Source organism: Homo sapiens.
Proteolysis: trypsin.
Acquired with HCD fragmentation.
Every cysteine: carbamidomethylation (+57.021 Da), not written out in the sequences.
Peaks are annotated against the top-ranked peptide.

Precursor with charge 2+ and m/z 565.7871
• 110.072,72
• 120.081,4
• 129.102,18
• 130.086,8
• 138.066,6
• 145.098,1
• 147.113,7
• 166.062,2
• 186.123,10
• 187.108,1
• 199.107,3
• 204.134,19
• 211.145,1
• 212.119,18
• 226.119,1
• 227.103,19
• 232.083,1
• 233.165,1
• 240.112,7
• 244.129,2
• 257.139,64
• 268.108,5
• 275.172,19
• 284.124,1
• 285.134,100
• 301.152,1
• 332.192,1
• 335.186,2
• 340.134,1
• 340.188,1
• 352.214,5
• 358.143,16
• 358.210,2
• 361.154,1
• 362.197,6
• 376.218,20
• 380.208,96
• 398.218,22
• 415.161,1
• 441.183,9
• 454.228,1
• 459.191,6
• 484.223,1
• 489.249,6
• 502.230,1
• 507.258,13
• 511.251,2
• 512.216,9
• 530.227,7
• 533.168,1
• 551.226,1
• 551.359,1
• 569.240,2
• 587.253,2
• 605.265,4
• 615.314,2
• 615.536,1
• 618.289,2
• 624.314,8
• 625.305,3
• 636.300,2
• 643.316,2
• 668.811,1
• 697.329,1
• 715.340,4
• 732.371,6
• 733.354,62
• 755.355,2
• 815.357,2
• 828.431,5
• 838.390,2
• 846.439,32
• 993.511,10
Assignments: H immonium 110.072, F immonium 120.081, y1-H2O 129.102, y1-NH3 130.086, y1 147.113, y2-H2O 186.123, y2-NH3 187.108, internal PQ(+0.98)-CO 199.107, y2 204.134, internal IP 211.145, internal PQ(+0.98) 227.103, a2 257.139, y3 275.172, b2 285.134, internal IPQ(+0.98) 340.188, internal PQ(+0.98)M 358.143, y4-H2O 358.210, internal MTAG 361.154, y4 376.218, b3-H2O 380.208, b3 398.218, internal PQ(+0.98)MT 459.191, b9-NH3++ 484.223, y5-H2O 489.249, y5 507.258, internal PQ(+0.98)MTA 530.227, internal PQ(+0.98)MTAG 587.253, y6-H2O 618.289, b5 624.314, y6 636.300, y7-H2O 715.340, y7 733.354, b6 755.355, y8-H2O 828.431, b7-H2O 838.390, y8 846.439, y9 993.511
Candidates, best first:
- HFIPQ(+0.98)MTAGK [very high, 99%]
Mods: deamidation on Q5; Error: +0.6 ppm; Share of listed intensity explained: 85%; Bonds covered: 9 of 9; Organism: Homo sapiens